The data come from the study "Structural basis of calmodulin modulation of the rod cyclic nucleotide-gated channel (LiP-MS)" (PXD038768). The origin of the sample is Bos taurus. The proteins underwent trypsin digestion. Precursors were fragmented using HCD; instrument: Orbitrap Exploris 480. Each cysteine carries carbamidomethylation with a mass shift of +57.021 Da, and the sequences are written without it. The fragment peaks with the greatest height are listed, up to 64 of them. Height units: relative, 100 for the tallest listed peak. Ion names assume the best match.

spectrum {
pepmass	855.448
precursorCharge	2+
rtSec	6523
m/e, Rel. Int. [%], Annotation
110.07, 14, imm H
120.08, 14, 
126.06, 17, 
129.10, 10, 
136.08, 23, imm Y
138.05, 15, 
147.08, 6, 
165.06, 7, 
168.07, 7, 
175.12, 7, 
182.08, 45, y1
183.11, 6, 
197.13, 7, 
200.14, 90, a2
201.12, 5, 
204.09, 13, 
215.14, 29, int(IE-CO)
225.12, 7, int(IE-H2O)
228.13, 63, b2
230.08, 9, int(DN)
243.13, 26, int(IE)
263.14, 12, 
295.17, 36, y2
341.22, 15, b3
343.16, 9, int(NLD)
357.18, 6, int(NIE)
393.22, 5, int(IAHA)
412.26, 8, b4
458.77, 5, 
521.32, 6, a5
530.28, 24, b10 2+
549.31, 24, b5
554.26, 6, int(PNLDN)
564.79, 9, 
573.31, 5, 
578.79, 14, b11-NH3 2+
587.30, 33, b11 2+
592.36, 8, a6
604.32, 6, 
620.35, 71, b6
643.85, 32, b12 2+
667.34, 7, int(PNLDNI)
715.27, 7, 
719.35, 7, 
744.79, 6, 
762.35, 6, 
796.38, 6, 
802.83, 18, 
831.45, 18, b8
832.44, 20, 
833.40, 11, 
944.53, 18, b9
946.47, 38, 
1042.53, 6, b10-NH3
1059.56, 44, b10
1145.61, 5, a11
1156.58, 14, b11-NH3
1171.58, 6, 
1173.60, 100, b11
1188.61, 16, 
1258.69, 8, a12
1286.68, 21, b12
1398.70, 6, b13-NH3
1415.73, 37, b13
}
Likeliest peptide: NIIAHAPNLDNIELY (prob. 0.99)
Calculated monoisotopic mass: 1708.8784 Da; Intensity explained: 75%; Bonds covered: 12 of 14; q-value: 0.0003; From protein: Protein NDRG2 (NDRG2, Q3ZBA8); Residues: 205-219; Species: Bos taurus; Neutral mass: 1708.881 Da; Termini: one end was not made by the enzyme; Residues whose order the peaks leave open: N1-I2, P7-N8